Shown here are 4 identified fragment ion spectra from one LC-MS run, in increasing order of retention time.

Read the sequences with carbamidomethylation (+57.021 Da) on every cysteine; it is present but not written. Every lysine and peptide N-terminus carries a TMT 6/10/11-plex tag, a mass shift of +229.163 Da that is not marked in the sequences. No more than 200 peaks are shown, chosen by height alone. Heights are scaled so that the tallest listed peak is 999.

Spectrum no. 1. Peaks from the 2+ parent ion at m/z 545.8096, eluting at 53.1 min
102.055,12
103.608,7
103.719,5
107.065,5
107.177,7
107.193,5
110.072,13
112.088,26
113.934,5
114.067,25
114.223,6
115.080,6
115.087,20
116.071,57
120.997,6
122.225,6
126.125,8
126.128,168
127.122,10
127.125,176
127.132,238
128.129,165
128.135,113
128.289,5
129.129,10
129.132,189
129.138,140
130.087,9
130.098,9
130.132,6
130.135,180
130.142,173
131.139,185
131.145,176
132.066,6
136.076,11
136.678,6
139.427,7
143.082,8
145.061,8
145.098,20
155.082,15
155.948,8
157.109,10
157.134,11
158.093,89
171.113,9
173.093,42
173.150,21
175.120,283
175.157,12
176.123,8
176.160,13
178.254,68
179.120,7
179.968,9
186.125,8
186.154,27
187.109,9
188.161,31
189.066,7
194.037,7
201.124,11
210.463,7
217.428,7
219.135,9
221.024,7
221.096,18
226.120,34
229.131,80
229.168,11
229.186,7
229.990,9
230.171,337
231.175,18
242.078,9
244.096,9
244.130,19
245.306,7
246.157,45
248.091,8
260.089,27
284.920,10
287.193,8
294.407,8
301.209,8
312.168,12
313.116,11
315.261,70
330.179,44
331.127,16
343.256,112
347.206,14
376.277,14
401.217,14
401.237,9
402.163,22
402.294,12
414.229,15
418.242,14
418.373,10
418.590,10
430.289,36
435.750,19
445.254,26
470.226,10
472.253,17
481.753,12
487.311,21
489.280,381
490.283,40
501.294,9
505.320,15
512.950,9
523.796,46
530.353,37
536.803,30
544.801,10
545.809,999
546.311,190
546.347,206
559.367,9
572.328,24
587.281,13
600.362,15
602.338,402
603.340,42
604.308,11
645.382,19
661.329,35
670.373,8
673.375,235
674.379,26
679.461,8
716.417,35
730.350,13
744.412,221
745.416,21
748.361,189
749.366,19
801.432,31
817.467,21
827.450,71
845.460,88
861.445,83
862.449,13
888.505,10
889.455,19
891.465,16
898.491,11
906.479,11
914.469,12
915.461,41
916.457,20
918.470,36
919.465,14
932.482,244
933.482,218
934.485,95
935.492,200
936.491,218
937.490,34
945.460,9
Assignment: LSGDAATAR 0.99
Precursor error: +6.0 ppm
Fragment matches:
- imm. R-NH3, 112.088
- internal AA-CO, 115.087
- reporter ion, 126.125
- reporter ion, 126.128
- reporter ion, 127.122
- reporter ion, 127.125
- reporter ion, 127.132
- reporter ion, 128.129
- reporter ion, 128.135
- reporter ion, 129.129
- reporter ion, 129.132
- reporter ion, 129.138
- reporter ion, 130.132
- reporter ion, 130.135
- reporter ion, 130.142
- reporter ion, 131.139
- reporter ion, 131.145
- internal AA, 143.082
- internal SG, 145.061
- internal AT-CO, 145.098
- internal AT-H2O, 155.082
- y1-H2O, 157.109
- y1-NH3, 158.093
- internal AT, 173.093
- y1, 175.120
- y1 13C, 176.123
- internal AAT-H2O, 226.120
- y2-NH3, 229.131
- tag ion, 230.171
- tag ion 13C, 231.175
- internal SGD-H2O, 242.078
- internal GDA, 244.096
- internal AAT, 244.130
- y2, 246.157
- internal SGD, 260.089
- a1, 315.261
- y3-NH3, 330.179
- internal SGDA, 331.127
- b1, 343.256
- y3, 347.206
- y4-NH3, 401.217
- a2, 402.294
- y4, 418.242
- b2, 430.289
- y5-NH3, 472.253
- b3, 487.311
- y5, 489.280
- y5 13C, 490.283
- p-H2O++, 536.803
- p++, 545.809
- p++ 13C, 546.311
- y6-NH3, 587.281
- b4, 602.338
- b4 13C, 603.340
- y6, 604.308
- a5, 645.382
- y7, 661.329
- b5, 673.375
- b5 13C, 674.379
- a6, 716.417
- y8-H2O, 730.350
- b6, 744.412
- b6 13C, 745.416
- y8, 748.361
- y8 13C, 749.366
- a7, 817.467
- b7-H2O, 827.450
- b7, 845.460
- b8-H2O, 898.491

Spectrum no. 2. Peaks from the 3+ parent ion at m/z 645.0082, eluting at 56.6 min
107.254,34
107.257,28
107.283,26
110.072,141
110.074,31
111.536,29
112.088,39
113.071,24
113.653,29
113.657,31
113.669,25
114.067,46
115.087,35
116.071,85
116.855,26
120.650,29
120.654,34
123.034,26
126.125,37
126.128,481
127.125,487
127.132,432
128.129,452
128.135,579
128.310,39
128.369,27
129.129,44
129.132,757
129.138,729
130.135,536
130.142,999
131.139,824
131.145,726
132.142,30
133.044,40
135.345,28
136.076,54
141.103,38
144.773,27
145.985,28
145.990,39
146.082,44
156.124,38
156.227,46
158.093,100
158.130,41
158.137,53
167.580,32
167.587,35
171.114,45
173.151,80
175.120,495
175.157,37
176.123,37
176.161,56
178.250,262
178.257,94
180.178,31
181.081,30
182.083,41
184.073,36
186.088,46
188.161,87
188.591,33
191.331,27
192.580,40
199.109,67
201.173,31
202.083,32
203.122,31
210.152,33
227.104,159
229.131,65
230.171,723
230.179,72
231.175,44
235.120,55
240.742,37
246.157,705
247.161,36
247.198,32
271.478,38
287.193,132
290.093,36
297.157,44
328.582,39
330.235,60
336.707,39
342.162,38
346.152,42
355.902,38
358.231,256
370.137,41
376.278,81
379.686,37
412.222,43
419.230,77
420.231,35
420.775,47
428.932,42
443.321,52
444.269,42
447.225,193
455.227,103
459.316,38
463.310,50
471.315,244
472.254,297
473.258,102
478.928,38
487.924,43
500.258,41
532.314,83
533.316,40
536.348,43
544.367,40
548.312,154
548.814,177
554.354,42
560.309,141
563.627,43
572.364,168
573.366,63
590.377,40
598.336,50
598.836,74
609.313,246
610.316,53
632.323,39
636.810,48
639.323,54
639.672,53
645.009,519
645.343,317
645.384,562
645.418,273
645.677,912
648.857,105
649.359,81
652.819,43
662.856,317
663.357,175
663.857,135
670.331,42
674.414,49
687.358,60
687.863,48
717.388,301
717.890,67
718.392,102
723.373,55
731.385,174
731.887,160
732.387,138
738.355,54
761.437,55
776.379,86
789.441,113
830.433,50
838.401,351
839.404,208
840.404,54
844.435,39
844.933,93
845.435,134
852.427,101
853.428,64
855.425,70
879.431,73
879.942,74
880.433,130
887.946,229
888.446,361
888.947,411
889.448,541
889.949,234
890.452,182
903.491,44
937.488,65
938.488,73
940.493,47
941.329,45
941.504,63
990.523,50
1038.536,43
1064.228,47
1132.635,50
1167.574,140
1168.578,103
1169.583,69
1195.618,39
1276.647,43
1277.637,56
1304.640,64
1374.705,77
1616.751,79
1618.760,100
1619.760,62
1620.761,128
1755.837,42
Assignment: GCLYDKEHPEAR 0.99
Precursor error: +5.1 ppm
Fragment matches:
- imm. H, 110.072
- imm. R-NH3, 112.088
- reporter ion, 126.125
- reporter ion, 126.128
- reporter ion, 127.125
- reporter ion, 127.132
- reporter ion, 128.129
- reporter ion, 128.135
- reporter ion, 129.129
- reporter ion, 129.132
- reporter ion, 129.138
- reporter ion, 130.135
- reporter ion, 130.142
- reporter ion, 131.139
- reporter ion, 131.145
- reporter ion 13C, 132.142
- imm. C(cam), 133.044
- imm. Y, 136.076
- y1-NH3, 158.093
- y1, 175.120
- y1 13C, 176.123
- y2-NH3, 229.131
- tag ion, 230.171
- tag ion 13C, 231.175
- y2, 246.157
- y2 13C, 247.161
- b1, 287.193
- a2, 419.230
- a2 13C, 420.231
- b2, 447.225
- y4-NH3, 455.227
- y4, 472.254
- y4 13C, 473.258
- a3, 532.314
- a3 13C, 533.316
- y7++, 548.312
- y7++ 13C, 548.814
- b3, 560.309
- b6++, 598.336
- y5, 609.313
- y5 13C, 610.316
- p+++, 645.009
- p+++ 13C, 645.343
- b7++, 662.856
- b7++ 13C, 663.357
- b7++ 13C2, 663.857
- y9++, 687.358
- y9++ 13C, 687.863
- b4, 723.373
- b8++, 731.385
- b8++ 13C, 731.887
- b8++ 13C2, 732.387
- y6, 738.355
- b5, 838.401
- b5 13C, 839.404
- b5 13C2, 840.404
- b10++, 844.435

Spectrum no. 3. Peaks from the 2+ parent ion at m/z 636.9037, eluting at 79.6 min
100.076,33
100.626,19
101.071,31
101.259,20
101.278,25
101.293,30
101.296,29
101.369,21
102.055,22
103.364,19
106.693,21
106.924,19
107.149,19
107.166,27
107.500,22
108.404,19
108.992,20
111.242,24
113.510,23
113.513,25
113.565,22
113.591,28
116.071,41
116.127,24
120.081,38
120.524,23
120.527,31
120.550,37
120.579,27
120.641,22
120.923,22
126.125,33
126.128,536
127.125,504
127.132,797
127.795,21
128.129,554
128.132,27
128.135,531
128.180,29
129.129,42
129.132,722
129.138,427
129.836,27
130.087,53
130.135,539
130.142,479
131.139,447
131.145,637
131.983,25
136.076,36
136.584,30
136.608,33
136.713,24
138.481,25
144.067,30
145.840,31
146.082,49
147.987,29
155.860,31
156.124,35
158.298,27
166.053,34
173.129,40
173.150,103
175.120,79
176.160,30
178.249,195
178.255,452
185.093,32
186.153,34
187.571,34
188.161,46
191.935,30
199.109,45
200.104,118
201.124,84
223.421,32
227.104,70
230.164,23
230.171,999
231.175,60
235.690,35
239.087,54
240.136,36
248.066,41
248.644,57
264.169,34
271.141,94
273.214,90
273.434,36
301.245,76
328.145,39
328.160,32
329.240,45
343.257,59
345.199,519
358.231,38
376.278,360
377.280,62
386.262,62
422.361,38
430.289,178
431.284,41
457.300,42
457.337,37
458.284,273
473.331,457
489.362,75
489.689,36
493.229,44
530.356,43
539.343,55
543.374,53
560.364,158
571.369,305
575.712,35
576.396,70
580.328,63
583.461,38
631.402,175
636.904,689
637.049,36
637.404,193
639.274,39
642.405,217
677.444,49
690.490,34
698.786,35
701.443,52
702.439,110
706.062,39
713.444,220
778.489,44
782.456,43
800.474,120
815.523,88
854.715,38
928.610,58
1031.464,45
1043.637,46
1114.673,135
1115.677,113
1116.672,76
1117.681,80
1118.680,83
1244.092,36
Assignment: DILAASPK 0.99
Precursor error: +5.8 ppm
Fragment matches:
- reporter ion, 126.125
- reporter ion, 126.128
- reporter ion, 127.125
- reporter ion, 127.132
- reporter ion, 128.129
- reporter ion, 128.132
- reporter ion, 128.135
- reporter ion, 129.129
- reporter ion, 129.132
- reporter ion, 129.138
- reporter ion, 130.135
- reporter ion, 130.142
- reporter ion, 131.139
- reporter ion, 131.145
- tag ion, 230.171
- tag ion 13C, 231.175
- b1, 345.199
- y1, 376.278
- y1 13C, 377.280
- a2, 430.289
- b2, 458.284
- y2, 473.331
- a3, 543.374
- y3, 560.364
- b3, 571.369
- y4, 631.402
- p++, 636.904
- p++ 13C, 637.404
- b4, 642.405
- y5, 702.439
- b5, 713.444
- b6, 800.474
- y6, 815.523
- y7, 928.610

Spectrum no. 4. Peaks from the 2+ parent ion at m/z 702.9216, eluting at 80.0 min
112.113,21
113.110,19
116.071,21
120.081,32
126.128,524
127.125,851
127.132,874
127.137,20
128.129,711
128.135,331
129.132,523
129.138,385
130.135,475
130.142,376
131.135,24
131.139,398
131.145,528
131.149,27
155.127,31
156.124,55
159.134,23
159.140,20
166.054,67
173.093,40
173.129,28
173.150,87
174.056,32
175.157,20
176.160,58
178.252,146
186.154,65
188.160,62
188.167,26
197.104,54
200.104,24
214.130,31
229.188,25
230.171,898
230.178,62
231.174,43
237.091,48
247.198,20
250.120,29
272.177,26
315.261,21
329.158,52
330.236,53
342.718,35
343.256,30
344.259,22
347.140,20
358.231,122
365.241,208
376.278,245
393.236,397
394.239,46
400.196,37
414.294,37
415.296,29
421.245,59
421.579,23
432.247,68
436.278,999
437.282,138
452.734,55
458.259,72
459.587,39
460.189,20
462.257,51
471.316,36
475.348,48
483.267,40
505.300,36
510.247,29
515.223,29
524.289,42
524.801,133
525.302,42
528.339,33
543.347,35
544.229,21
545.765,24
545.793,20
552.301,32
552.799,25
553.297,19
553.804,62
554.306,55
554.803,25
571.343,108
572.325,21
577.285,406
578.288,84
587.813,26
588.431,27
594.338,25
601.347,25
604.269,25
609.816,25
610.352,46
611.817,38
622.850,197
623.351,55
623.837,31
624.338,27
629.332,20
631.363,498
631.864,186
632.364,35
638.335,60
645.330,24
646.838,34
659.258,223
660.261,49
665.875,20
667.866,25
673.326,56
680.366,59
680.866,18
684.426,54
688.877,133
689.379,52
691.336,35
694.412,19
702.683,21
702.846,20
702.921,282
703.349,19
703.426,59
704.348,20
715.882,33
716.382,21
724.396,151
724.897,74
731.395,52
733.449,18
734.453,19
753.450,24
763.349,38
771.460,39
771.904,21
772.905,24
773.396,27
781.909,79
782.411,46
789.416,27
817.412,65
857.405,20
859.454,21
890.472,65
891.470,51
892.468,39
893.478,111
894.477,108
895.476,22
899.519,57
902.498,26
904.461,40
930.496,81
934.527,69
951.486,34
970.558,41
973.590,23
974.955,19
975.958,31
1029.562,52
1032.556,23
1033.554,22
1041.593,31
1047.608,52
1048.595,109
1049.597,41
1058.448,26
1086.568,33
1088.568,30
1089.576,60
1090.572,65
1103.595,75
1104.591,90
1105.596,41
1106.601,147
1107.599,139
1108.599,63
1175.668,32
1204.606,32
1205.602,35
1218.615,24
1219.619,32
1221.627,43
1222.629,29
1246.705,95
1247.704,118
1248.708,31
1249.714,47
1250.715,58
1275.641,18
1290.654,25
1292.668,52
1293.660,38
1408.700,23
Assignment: QLGCELVK 0.90
Precursor error: +5.3 ppm
Fragment matches:
- reporter ion, 126.128
- reporter ion, 127.125
- reporter ion, 127.132
- reporter ion, 127.137
- reporter ion, 128.129
- reporter ion, 128.135
- reporter ion, 129.132
- reporter ion, 129.138
- reporter ion, 130.135
- reporter ion, 130.142
- reporter ion, 131.135
- reporter ion, 131.139
- reporter ion, 131.145
- reporter ion, 131.149
- tag ion, 230.171
- tag ion 13C, 231.174
- a1, 330.236
- b1, 358.231
- y1, 376.278
- b2, 471.316
- y2, 475.348
- b3, 528.339
- y3, 588.431
- p-NH3++, 694.412
- p++, 702.921
- p++ 13C, 703.426
- a5, 789.416
- b5, 817.412
- a6, 902.498
- b6, 930.496
- y6, 934.527
- b7, 1029.562
- y7, 1047.608

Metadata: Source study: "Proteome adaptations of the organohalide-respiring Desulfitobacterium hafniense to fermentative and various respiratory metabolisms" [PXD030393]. The analysed material came from Desulfitobacterium hafniense DCB-2. Sample conditions: strain: DCB-2; material: cells; extract: OFF-Gel peptide fraction; fraction: 06. Proteins were subjected to digestion with trypsin. How were the spectra acquired? On Orbitrap Fusion Lumos, using HCD.